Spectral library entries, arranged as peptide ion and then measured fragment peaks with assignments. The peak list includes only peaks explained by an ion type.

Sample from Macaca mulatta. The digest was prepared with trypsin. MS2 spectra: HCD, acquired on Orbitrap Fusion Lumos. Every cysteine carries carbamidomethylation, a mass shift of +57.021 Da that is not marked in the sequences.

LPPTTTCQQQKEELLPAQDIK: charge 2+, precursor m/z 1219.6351
[183.148, 19] a2
[211.143, 12] b2
[260.196, 8] y2
[297.155, 6] internal-PAQ
[375.224, 7] y3
[412.183, 28] internal-PAQD
[503.283, 6] y4
[525.267, 13] internal-PAQDI
[574.322, 5] y5
[671.373, 100] y6
[784.457, 16] y7
[897.540, 6] y8
[899.427, 5] b8
[1026.585, 5] y9
[1027.499, 6] b9
[1090.045, 5] b19²⁺
[1114.563, 7] y19²⁺
[1115.071, 11] y19²⁺+i
[1154.587, 6] y20-NH3²⁺
[1163.094, 30] y20²⁺
[1163.595, 47] y20²⁺+i
[1211.124, 9] p-NH3²⁺
[1541.730, 11] b13
[1654.816, 23] b14
[1767.901, 23] b15
[1768.904, 28] b15+i
Conf.: confident

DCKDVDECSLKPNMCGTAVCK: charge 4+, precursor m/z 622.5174
[212.104, 14] internal-PN
[242.187, 11] internal-LK
[276.066, 18] b2
[289.133, 12] y2-H2O
[289.653, 12] y5²⁺
[307.144, 56] y2
[343.146, 17] internal-PNM
[406.213, 27] y3
[431.666, 13] b7²⁺
[471.241, 13] internal-KPNM
[477.250, 38] y4
[519.189, 25] b4
[569.253, 20] y10²⁺
[578.299, 21] y5
[618.263, 31] b5
[633.293, 16] y11²⁺
[635.322, 100] y6
[689.845, 12] y12²⁺
[738.007, 11] y19³⁺
[781.337, 29] b13²⁺
[795.351, 44] y7
[813.373, 22] y14²⁺
[862.327, 24] b7
[1137.489, 70] y10
Conf.: confident

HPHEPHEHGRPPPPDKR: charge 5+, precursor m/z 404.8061
[175.119, 23] y1
[207.124, 7] a2
[235.119, 54] b2
[239.115, 7] internal-HE-CO
[249.099, 8] internal-HE-H2O
[251.114, 9] b4²⁺
[267.109, 19] internal-HE
[303.215, 100] y2
[354.169, 31] b3-H2O
[364.162, 11] internal-PHE
[372.179, 7] b3
[418.242, 20] y3
[437.875, 11] b11³⁺
[474.917, 10] y12³⁺
[483.212, 12] b4-H2O
[501.221, 10] b4
[507.268, 7] y13³⁺
[515.294, 38] y4
[578.820, 9] y10²⁺
[612.346, 7] y5
[643.342, 9] y11²⁺
[760.396, 11] y13²⁺
[806.450, 8] y7
Conf.: confident

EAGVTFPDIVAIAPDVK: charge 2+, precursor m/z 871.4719
[183.076, 13] b2-H2O
[201.087, 6] b2
[213.087, 8] internal-PD
[240.135, 10] internal-GVT-H2O
[246.181, 14] y2
[258.108, 21] b3
[258.144, 9] internal-GVT
[326.172, 9] internal-PDI
[329.182, 17] a4
[339.166, 6] b4-H2O
[357.177, 8] b4
[360.156, 7] internal-FPD
[425.240, 7] internal-PDIV
[440.215, 20] b5-H2O
[458.261, 39] y4
[496.278, 16] internal-PDIVA
[529.299, 36] y5
[587.283, 8] b6-H2O
[609.361, 6] internal-PDIVAI
[642.382, 13] y6
[713.422, 18] y7
[812.488, 15] y8
[1040.606, 6] y10
[1137.652, 100] y11
[1284.718, 25] y12
[1385.767, 40] y13
Conf.: confident

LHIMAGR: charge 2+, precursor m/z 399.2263
[86.096, 5] immonium L/I
[110.071, 33] immonium H
[112.087, 1] immonium R-NH3
[158.092, 5] y1-NH3
[175.119, 9] y1
[215.114, 5] y2-NH3
[217.137, 3] internal-IM-CO
[223.156, 40] a2
[232.141, 2] y2
[245.132, 3] internal-IM
[251.150, 68] b2
[286.151, 8] y3-NH3
[303.178, 7] y3
[316.169, 1] internal-IMA
[342.685, 9] y6²⁺
[364.235, 7] b3
[417.194, 3] y4-NH3
[434.219, 40] y4
[547.302, 49] y5
[548.305, 100] b5-H2O
[684.362, 2] y6
Conf.: confident